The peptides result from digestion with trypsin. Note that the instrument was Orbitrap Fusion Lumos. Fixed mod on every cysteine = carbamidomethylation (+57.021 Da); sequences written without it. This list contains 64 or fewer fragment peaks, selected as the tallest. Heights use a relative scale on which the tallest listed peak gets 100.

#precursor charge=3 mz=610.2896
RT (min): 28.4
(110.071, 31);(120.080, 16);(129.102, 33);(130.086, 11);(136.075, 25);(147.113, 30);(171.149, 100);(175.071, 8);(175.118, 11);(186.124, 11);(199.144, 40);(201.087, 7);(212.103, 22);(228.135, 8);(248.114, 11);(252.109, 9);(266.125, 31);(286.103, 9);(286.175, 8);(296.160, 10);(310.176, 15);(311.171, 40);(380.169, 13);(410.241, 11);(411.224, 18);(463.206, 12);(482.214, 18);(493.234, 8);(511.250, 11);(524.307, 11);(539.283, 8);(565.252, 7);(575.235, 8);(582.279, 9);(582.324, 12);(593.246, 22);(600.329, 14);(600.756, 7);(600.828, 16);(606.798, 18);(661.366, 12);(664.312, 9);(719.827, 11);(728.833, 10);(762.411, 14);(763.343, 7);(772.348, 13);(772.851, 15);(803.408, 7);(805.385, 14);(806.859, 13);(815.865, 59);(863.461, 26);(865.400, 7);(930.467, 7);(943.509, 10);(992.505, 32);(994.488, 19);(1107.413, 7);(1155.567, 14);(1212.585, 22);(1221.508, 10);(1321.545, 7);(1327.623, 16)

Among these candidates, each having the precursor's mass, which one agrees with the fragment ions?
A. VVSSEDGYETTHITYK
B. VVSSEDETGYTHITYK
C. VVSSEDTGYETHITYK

Select A (VVSSEDGYETTHITYK).

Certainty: almost certain, 99%
Peak labels: [(147.11, "y1"), (310.18, "y2"), (411.22, "y3"), (524.31, "y4"), (661.37, "y5"), (762.41, "y6"), (863.46, "y7"), (992.51, "y8"), (1155.57, "y9"), (1212.59, "y10"), (606.80, "y10^2+"), (1327.62, "y11"), (664.31, "y11^2+"), (728.83, "y12^2+"), (772.35, "y13^2+"), (815.87, "y14^2+"), (865.40, "y15^2+"), (199.14, "b2"), (286.18, "b3"), (129.10, "y1-H2O"), (130.09, "y1-NH3"), (719.83, "y12-H2O^2+"), (763.34, "y13-H2O^2+"), (806.86, "y14-H2O^2+"), (171.15, "a2"), (175.07, "internal-SS"), (110.07, "H immonium"), (136.08, "Y immonium"), (772.85, "y13^2+ 13C")]